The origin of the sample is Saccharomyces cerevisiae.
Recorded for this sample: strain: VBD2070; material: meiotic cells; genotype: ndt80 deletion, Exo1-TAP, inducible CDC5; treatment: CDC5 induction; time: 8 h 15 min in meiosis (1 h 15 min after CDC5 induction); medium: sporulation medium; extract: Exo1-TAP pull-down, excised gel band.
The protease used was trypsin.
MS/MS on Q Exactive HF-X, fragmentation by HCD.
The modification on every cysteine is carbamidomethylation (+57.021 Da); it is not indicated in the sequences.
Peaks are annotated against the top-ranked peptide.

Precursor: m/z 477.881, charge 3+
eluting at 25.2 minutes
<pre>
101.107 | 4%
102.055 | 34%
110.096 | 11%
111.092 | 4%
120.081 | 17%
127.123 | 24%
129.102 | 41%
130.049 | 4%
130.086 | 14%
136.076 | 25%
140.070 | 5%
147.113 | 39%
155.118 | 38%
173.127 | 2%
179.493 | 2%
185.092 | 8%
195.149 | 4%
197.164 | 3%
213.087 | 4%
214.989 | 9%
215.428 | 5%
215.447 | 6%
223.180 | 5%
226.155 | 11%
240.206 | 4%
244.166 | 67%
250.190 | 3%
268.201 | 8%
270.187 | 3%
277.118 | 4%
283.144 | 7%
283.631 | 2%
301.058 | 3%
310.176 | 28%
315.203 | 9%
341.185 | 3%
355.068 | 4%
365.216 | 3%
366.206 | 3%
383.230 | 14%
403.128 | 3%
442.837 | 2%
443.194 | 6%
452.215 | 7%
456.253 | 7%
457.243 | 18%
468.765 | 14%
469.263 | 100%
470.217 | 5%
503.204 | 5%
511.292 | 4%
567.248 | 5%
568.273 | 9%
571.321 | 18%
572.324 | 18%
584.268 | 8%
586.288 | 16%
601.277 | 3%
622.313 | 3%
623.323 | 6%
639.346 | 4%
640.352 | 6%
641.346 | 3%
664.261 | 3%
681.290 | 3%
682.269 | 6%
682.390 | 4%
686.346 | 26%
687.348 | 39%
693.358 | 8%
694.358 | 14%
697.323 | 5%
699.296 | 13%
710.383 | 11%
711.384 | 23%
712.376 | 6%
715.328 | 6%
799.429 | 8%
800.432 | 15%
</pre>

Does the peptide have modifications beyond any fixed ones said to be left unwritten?
No reportable modification.

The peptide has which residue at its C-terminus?
K, that is, lysine.

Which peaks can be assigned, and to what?
147.113 is y1, 310.176 is y2, 457.243 is y3, 586.288 is y4, 715.328 is y5, 601.277 is y9++, 129.102 is y1-H2O, 130.086 is y1-NH3, 568.273 is y4-H2O, 697.323 is y5-H2O, 213.087 is b2-H2O, 341.185 is b3-H2O, 584.268 is b5-H2O, 699.296 is b6-H2O, 102.055 is a1, 101.107 is imm K, 120.081 is imm F, 136.076 is imm Y

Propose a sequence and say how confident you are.
ETKENDEEFYK
How sure: 0.99
Other contenders: none found

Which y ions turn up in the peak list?
y1, y2, y3, y4, y5 and y9.